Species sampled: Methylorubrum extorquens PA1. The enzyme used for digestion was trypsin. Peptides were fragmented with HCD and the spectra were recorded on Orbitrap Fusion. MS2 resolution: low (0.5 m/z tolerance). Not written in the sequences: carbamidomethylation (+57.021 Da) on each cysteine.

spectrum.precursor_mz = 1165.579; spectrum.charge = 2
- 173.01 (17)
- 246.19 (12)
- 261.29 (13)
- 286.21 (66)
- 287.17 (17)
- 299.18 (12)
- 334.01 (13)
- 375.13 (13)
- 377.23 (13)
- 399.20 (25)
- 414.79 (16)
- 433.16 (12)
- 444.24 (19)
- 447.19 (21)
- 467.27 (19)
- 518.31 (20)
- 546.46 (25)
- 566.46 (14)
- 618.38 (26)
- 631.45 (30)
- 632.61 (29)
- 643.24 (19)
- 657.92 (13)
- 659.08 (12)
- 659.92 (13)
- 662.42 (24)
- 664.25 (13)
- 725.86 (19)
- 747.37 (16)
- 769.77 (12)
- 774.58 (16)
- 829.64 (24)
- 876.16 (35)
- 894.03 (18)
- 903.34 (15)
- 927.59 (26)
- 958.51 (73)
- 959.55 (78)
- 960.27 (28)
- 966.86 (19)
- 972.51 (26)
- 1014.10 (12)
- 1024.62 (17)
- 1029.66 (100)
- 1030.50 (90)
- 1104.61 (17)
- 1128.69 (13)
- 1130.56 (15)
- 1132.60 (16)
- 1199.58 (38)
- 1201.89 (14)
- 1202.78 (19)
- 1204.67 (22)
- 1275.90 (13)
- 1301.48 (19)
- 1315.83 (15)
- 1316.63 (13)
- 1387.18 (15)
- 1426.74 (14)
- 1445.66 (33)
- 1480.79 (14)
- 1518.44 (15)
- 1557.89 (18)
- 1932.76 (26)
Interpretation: ADVIFLDLEDAVAPDDKEQAR (99%)
Formula: C101H160N26O37; Calculated mass: 2329.1438 Da; Explained intensity: 32%; Protein: CoA ester lyase (mclA, P71503); Species: Methylorubrum extorquens; Observed mass: 2329.143 Da
Peak identities:
246.19,y2
631.45,y5
958.51,y8
1029.66,y9
1128.69,y10
1199.58,y11
657.92,y12^2+
966.86,y17^2+
286.21,b3
399.20,b4
546.46,b5
774.58,b7
1202.78,b11
1426.74,y13-NH3
518.31,a5